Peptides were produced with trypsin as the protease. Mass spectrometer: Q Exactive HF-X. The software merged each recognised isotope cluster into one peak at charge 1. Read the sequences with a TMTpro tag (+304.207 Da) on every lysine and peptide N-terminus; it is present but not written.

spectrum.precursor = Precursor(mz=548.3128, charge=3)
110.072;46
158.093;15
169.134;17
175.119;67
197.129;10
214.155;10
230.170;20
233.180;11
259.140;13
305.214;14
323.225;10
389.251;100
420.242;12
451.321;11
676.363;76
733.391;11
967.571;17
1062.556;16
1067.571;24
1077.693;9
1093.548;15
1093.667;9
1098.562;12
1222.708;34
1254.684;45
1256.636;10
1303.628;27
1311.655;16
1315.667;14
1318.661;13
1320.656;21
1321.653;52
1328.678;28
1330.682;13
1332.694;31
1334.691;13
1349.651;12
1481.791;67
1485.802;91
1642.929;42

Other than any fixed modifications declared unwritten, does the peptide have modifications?
No, nothing to report.

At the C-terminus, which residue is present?
Arginine, written R.

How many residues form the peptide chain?
Number of residues: 9.

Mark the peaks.
- 175.119: y1+
- 389.251: y3+
- 676.363: y6+
- 420.242: b1+
- 967.571: b3+
- 1254.684: b6+
- 158.093: y1-NH3+
- 259.140: y2-NH3+
- 1642.929: parent+
- 305.214: whole tag

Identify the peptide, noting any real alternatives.
DKDATDLTR
Confidence: secure
Alternative assignments: -

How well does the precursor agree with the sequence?
A theoretical m/z of 548.3134 puts the error at -1.0 ppm.

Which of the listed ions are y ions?
y1, y3 and y6.